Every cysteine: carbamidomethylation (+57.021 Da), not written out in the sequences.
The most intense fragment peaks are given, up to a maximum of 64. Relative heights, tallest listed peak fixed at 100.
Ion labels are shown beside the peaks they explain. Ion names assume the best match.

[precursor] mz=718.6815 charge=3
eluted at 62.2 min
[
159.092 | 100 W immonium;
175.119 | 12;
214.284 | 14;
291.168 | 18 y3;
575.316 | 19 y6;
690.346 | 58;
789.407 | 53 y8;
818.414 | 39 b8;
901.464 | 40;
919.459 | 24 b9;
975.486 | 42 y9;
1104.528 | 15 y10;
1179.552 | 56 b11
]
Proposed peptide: RAVAYEGATMEWVDGNIGSK
Probability: 90%
PTMs: none
Intensity explained: 75%
Bond coverage: 7 of 19
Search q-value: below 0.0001
Precursor neutral mass: 2153.023 Da
Order taken from the database: R1-A8, V13-D14, G15-I17, G18-K20

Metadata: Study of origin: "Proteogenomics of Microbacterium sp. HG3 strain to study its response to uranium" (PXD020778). Species sampled: Microbacterium sp. Sample conditions: strain: HG3. The protein sample was treated with trypsin for digestion. Source instrument: Q Exactive HF.